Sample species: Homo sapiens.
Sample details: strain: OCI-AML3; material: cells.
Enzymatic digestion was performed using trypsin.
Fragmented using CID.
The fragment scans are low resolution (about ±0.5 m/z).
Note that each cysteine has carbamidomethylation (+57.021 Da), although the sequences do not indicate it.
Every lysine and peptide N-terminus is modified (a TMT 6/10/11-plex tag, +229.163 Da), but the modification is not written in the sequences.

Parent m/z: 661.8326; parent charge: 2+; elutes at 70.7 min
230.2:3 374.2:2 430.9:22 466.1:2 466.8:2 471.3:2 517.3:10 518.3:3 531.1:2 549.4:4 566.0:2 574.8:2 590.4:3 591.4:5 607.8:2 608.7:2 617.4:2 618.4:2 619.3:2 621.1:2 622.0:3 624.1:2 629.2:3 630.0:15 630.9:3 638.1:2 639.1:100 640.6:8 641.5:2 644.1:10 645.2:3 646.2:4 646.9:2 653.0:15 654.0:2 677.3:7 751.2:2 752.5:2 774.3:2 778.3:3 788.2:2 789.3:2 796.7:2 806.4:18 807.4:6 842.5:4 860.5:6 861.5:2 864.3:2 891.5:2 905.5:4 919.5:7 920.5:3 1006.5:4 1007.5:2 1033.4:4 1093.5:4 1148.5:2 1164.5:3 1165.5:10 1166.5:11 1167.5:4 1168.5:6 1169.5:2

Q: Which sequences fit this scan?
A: STMQELNS[Formyl]R (0.90)

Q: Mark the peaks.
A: {"y4": 517.3, "y7": 905.5, "y8": 1006.5, "b3": 549.4, "b4": 677.3, "b5": 806.4, "b6": 919.5, "b7": 1033.4, "b8": 1148.5, "y5-NH3": 629.2, "precursor-H2O(2+)": 653.0, "y4 iso1": 518.3, "b5 iso1": 807.4, "b6 iso1": 920.5, "y8 iso1": 1007.5}

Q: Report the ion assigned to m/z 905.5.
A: m/z 905.5 corresponds to y7, i.e. the last 7 residues (MQELNSR), charge 1+.